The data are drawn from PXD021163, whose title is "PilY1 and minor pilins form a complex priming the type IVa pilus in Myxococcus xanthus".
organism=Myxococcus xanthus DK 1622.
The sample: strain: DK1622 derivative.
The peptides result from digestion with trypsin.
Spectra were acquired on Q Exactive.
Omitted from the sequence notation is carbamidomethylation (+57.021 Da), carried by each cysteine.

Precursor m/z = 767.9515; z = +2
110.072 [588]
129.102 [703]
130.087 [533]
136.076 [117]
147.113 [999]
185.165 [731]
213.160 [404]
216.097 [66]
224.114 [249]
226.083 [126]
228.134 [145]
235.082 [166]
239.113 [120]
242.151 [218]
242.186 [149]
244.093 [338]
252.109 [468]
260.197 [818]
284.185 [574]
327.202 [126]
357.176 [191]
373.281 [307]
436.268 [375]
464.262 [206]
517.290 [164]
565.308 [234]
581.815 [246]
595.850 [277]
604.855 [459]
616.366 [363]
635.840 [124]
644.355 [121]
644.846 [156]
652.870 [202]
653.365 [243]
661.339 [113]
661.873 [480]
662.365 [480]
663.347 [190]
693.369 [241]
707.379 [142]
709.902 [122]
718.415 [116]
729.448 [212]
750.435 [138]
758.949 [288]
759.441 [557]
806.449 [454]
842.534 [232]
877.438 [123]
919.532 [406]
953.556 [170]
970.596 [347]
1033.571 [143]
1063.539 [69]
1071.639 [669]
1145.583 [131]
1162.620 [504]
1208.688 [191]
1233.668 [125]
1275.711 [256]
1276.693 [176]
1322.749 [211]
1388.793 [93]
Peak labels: {"y(1) +K": 147.11, "y(2) +L": 260.20, "y(3) +L": 373.28, "y(5) +NE": 616.37, "y(6) +I": 729.45, "y(7) +L": 842.53, "y(8) +Q": 970.60, "y(9) +T": 1071.64, "y(10) +H": 1208.69, "y(10)++": 604.86, "y(11) +N": 1322.75, "y(11)++": 661.87, "y(12)++ +I": 718.42, "b(2) +VI": 213.16, "b(3) +N": 327.20, "b(4) +H": 464.26, "b(5) +T": 565.31, "b(6) +Q": 693.37, "b(7) +L": 806.45, "b(8) +I": 919.53, "b(9) +N": 1033.57, "b(9)++": 517.29, "b(10) +E": 1162.62, "b(10)++": 581.82, "b(11) +L": 1275.71, "b(12) +L": 1388.79, "y(1)-H2O": 129.10, "y(1)-NH3": 130.09, "y(2)-H2O": 242.19, "y(8)-NH3": 953.56, "y(10)-H2O++": 595.85, "y(11)-H2O++": 652.87, "y(11)-NH3++": 653.37, "y(12)-NH3++": 709.90, "b(10)-NH3": 1145.58, "a(2)": 185.17, "a(4)": 436.27, "precursor-H2O++": 758.95, "precursor-NH3++": 759.44, "int. NE-CO": 216.10, "int. NH-CO": 224.11, "int. NE-H2O": 226.08, "int. IN": 228.13, "int. HT": 239.11, "int. QL": 242.15, "int. NE": 244.09, "int. NH": 252.11, "int. INE": 357.18, "H immonium": 110.07}
Likeliest peptide: VINHTQLINELLK [99%]
Modified residues: none
Chemical formula: C69H119N19O20
Mass error: +0.4 ppm
Matched intensity: 85%
Backbone bonds with an ion: 12 of 12
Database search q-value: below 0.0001
Protein: Iron-sulfur cluster binding protein (MXAN_0286, Q1DFK7)
Position in protein: 545-557
Neutral mass: 1533.888 Da